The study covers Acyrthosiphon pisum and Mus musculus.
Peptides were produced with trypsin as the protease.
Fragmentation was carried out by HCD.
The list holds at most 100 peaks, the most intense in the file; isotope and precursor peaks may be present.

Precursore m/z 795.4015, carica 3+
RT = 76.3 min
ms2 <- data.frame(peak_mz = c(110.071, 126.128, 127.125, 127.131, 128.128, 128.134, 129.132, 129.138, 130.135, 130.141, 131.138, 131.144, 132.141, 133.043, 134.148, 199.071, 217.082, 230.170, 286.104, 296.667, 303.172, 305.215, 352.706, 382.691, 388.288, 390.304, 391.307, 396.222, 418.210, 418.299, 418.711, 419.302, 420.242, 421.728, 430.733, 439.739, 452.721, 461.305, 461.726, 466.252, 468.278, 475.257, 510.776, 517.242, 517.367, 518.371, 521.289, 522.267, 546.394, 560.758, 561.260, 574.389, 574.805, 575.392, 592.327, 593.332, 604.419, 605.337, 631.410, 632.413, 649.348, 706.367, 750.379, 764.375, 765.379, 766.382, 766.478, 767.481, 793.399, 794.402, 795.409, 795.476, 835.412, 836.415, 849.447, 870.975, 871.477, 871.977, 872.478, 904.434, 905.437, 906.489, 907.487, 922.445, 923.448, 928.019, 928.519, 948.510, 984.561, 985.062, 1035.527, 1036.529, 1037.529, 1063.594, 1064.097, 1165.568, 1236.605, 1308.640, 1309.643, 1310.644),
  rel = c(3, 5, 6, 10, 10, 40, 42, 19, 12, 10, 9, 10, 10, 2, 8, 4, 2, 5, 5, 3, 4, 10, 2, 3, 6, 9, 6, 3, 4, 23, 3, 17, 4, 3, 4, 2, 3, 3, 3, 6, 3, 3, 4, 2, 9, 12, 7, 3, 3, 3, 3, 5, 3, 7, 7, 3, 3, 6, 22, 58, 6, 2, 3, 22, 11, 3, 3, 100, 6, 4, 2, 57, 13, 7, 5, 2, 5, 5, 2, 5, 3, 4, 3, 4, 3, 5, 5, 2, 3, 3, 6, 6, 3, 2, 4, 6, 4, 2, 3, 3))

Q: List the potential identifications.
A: {"[TMTpro]-YHVSSAAQAGC[Carbamidomethyl]VVLDEAFR": "90%"}

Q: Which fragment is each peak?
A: 129.132 is tag reporter, 128.134 is tag reporter, 129.138 is tag reporter, 130.135 is tag reporter, 127.131 is tag reporter, 131.144 is tag reporter, 305.215 is tag ion, 130.141 is tag reporter, 132.141 is tag reporter, 128.128 is tag reporter, 131.138 is tag reporter, 134.148 is tag reporter, 1165.568 is y10, 127.125 is tag reporter, 605.337 is b2, 466.252 is b6-H2O 2+, 126.128 is tag reporter, 849.447 is y7, 1236.605 is y11, 303.172 is b2 2+, 430.733 is b5-H2O 2+, 510.776 is b7 2+, 522.267 is y4, 396.222 is b4 2+, 750.379 is y6, 475.257 is b6 2+, 468.278 is b1, 110.071 is imm. H, 574.805 is b8 2+, 439.739 is b5 2+, 795.409 is prec 3+, 948.510 is y8, 133.043 is imm. C(cam), 352.706 is b3 2+

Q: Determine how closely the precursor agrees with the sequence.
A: The computed m/z is 795.4044; the error is therefore -3.7 ppm.